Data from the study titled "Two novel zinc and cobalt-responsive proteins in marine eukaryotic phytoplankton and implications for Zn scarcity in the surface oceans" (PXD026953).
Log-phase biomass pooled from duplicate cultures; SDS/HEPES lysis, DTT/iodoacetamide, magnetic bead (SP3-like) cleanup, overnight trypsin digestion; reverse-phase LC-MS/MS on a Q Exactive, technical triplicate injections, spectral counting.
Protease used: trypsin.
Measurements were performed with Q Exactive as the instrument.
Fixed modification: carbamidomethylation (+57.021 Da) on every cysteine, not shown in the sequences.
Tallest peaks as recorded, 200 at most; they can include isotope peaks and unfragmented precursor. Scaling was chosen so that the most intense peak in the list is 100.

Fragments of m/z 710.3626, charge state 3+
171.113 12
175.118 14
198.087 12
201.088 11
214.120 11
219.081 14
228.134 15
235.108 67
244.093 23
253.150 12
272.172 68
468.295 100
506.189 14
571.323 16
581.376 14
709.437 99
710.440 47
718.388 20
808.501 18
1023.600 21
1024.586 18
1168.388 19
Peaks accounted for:
175.12  y1
272.17  y2
468.30  y4
581.38  y5
808.50  y7
1023.60  y9
506.19  b4
235.11  a2
171.11  internal-LG
201.09  internal-AE
214.12  internal-VN
228.13  internal-VQ
244.09  internal-QD
Likeliest peptide: DFQDMAELGVNTVQIPVPR, probability 0.90
Modified residues: none; Molecular formula: C93H149N25O30S; Theoretical neutral mass: 2128.0623 Da; Mass error: +1.7 ppm; Matched intensity: 60%; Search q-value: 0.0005; Residues whose order the peaks leave open: D1-D4, M5-V10, N11-T12, V13-Q14, P16-V17